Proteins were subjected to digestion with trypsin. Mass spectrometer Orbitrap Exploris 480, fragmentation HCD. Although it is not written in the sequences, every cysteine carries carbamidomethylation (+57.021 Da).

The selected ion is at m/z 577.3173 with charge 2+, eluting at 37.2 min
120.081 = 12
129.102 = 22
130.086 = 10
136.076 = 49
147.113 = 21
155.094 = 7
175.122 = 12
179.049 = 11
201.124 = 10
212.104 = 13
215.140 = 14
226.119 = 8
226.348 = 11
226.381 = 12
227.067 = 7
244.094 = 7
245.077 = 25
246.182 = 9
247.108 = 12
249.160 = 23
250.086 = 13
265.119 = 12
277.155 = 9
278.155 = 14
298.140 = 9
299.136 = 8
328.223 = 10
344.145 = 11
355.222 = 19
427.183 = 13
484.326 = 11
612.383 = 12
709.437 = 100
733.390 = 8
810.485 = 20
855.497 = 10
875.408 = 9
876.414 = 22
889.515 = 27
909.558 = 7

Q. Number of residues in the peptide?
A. The peptide has 11 residues.

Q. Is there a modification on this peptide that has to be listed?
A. No modification to report.

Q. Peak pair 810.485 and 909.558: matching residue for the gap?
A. Gap of 99.073 observed, consistent with residue mass 99.068 for valine (V).

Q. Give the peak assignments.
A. 175.122 [y1+], 484.326 [y4+], 612.383 [y6+], 709.437 [y7+], 355.222 [y7++], 810.485 [y8+], 909.558 [y9+], 245.077 [b2+], 344.145 [b3+], 227.067 [b2-H2O+], 427.183 [b4-H2O+], 226.119 [PGA internal]

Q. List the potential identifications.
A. EDVTPGAPVLR, high

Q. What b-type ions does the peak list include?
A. b2 and b3.

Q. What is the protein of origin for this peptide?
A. Cadherin EGF LAG seven-pass G-type receptor 2 (CELSR2, Q9HCU4), residues 410 to 420.

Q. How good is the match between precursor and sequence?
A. The theoretical value, m/z 577.3142, yields a relative error of +5.3 ppm.